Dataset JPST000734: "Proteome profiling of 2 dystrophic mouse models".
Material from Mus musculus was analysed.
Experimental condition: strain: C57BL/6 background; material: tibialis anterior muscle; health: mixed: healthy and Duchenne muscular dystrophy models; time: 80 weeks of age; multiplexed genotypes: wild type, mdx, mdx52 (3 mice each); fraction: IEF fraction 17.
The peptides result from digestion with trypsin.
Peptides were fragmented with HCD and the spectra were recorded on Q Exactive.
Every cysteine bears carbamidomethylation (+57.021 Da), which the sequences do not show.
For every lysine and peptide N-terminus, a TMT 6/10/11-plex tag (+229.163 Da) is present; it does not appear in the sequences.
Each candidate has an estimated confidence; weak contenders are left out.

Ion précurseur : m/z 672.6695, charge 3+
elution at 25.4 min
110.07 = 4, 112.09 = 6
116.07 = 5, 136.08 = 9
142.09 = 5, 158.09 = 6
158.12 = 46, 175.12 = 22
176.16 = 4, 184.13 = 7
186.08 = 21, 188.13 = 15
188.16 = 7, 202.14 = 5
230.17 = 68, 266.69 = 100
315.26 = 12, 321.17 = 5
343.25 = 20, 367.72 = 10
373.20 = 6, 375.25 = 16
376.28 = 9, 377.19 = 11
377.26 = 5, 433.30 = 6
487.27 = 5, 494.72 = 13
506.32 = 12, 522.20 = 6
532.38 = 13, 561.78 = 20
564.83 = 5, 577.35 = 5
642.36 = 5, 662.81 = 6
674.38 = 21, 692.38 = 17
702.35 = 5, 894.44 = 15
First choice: LYADSDSGEDSDKR 0.99
Calculated monoisotopic mass: 2014.9849 Da
Precursor mass error: +0.9 ppm
Intensity explained: 59%
Bonds covered: 8 of 13
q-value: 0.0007
Species: Mus musculus
Observed mass: 2014.987 Da
Residues whose order the peaks leave open: S5-D6, S7-D10, S11-D12
Peak assignments: 112.09 [imm R-NH3] | 136.08 [imm Y] | 158.09 [y1-NH3] | 175.12 [y1] | 230.17 [cleaved tag] | 266.69 [y2 2+] | 315.26 [a1] | 343.25 [b1] | 367.72 [y4 2+] | 506.32 [b2] | 532.38 [y2] | 561.78 [y8 2+] | 577.35 [b3] | 662.81 [y10 2+] | 692.38 [b4] | 894.44 [b6]